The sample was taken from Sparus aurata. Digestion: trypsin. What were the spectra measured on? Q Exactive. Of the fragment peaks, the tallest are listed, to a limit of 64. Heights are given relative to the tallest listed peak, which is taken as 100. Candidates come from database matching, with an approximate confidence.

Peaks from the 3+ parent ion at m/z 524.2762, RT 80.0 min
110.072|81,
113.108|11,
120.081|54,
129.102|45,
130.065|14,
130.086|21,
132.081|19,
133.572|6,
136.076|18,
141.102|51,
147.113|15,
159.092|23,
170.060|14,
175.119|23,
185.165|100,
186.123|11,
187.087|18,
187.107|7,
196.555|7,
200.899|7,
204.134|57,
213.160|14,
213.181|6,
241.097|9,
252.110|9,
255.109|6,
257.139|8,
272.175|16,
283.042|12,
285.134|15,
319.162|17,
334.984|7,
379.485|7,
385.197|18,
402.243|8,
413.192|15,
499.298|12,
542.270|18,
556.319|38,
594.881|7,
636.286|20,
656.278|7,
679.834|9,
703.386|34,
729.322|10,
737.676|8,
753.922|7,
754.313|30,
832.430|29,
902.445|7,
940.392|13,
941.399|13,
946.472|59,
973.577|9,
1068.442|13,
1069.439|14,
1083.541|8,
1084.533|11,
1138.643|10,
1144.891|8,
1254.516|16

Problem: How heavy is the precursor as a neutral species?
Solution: From (m/z − 1.00728) × 3 we get 1569.807 Da.

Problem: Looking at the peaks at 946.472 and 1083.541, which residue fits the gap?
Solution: The two peaks differ by 137.069; this matches histidine (H), residue mass 137.059.

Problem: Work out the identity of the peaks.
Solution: [(185.17, "a2"), (110.07, "imm. H"), (946.47, "y8"), (120.08, "imm. F"), (556.32, "y5"), (703.39, "y6"), (832.43, "y7"), (175.12, "y1"), (542.27, "y9^2+"), (285.13, "int. FH"), (413.19, "int. GAFH"), (213.16, "b2"), (499.30, "y4"), (679.83, "y12^2+"), (252.11, "int. HN"), (1083.54, "y9"), (402.24, "y3"), (257.14, "int. FH-CO")]

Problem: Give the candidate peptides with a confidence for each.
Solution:
- LVGAFHNEFGPLNR: 0.99

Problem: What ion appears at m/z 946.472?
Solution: Ion y8 is the peak at m/z 946.472: the last 8 residues (NEFGPLNR), charge 1+.

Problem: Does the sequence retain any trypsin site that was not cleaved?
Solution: None were missed.